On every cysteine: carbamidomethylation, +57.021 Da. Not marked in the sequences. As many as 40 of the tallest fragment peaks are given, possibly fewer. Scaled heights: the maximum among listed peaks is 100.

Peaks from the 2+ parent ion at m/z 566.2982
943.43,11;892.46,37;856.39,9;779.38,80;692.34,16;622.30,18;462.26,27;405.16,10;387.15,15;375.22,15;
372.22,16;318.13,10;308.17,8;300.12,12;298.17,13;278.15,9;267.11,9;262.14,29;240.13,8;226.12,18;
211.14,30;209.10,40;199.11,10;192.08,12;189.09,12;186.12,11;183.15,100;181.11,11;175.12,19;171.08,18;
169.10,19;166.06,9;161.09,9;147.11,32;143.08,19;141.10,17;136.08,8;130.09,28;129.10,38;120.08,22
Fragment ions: y1-H2O 129.10 | y1-NH3 130.09 | b2 143.08 | y1 147.11 | b3 240.13 | y2 262.14 | internal-PLS 298.17 | internal-STE-H2O 300.12 | internal-STE 318.13 | y3 375.22 | internal-STES 405.16 | y4 462.26 | y6 692.34 | y7 779.38 | y8 892.46
Top candidate: AAPLSTESIDK - confident, 99%
Explained intensity: 45%
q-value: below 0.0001
From protein: Probable endonuclease 4 (nfo, B4ETA5)
Protein positions: 41-51
Order not shown by the fragments: T6-E7

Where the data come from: Species listed for the study: Candida albicans and Proteus mirabilis HI4320. Recorded for this sample: strain: HI4320; medium: KBM cell culture medium; treatment: none (unconditioned medium); time: 5 h. The sample was digested using trypsin. The instrument used was Q Exactive HF.